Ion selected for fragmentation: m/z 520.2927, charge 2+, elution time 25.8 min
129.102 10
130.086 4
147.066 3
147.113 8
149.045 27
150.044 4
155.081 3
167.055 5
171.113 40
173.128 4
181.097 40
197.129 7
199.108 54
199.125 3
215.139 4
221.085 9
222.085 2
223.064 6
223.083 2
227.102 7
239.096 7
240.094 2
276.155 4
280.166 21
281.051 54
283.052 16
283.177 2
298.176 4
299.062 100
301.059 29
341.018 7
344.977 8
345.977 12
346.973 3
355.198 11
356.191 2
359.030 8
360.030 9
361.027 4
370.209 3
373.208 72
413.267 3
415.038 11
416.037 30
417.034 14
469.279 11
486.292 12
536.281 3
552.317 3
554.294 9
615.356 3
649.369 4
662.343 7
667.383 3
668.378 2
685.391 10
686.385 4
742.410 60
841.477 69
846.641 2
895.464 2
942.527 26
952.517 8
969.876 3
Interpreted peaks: y1 +K 147.113 | y2 +E 276.155 | y3 +P 373.208 | y4 +I 486.292 | y6 +AQ 685.391 | y7 +G 742.410 | y8 +V 841.477 | y9 +T 942.527 | b2 +PT 199.108 | b3 +V 298.176 | b4 +G 355.198 | b6 +AQ 554.294 | b7 +I 667.383 | y1-18 129.102 | y1-17 130.086 | b2-18 181.097 | b3-18 280.166 | b6-18 536.281 | b7-18 649.369 | a2 171.113 | internal PE 227.102 | internal VGAQ 356.191 | internal GAQI 370.209
Call: PTVGAQIPEK
Chance of being right: 99%
Competing matches: none
Modifications: none | Chemical formula: C46H78N12O15 | Theoretical neutral mass: 1038.5710 Da | Matched intensity: 52% | Residues whose order the peaks leave open: A5-Q6

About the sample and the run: The sample material stems from Homo sapiens. Proteins were subjected to digestion with trypsin. Fragmented by HCD.